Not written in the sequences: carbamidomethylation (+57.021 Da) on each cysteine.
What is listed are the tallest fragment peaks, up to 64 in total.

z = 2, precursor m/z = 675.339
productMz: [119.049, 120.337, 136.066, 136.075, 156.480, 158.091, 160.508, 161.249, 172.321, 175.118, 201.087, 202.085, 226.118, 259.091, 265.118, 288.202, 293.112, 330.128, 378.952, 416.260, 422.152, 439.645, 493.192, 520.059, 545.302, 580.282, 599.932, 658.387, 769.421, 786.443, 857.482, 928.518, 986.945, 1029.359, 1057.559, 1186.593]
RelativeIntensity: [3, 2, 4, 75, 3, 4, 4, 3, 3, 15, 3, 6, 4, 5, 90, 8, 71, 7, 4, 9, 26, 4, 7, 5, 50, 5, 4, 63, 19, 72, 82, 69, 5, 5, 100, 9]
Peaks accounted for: 175.118 is y1+ +R, 288.202 is y2+ +L, 416.260 is y3+ +Q, 545.302 is y4+ +E, 658.387 is y5+ +I, 786.443 is y6+ +Q, 857.482 is y7+ +A, 928.518 is y8+ +A, 1057.559 is y9+ +E, 1186.593 is y10+ +E, 293.112 is b2+ +YE, 422.152 is b3+ +E, 493.192 is b4+ +A, 158.091 is y1-NH3+, 769.421 is y6-NH3+, 265.118 is a2+, 201.087 is internal EA, 259.091 is internal EE, 330.128 is internal EEA, 136.075 is imm Y
Candidate: YEEAAQIEQLR - firm
Calculated monoisotopic mass: 1348.6623 Da | Cleavages seen: 10 of 10 | Organism: Homo sapiens | Neutral mass: 1348.663 Da | Order taken from the database: none

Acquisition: The sample comes from Homo sapiens. Fragmentation was carried out by HCD.